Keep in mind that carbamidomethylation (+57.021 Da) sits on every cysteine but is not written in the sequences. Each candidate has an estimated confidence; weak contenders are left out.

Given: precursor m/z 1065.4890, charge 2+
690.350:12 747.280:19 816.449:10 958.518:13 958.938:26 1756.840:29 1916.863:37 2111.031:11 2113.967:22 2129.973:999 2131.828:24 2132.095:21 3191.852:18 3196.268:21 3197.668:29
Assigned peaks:
690.350 → y7
2129.973 → prec
Putative peptide: KDEADIFFLMDDSGSIGNR [uncertain, 60%] / something else [uncertain, 40%]

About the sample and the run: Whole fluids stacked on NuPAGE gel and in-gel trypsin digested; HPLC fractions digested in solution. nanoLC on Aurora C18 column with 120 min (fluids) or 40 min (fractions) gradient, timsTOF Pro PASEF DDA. Cleaved with trypsin. The measurements were made on timsTOF Pro.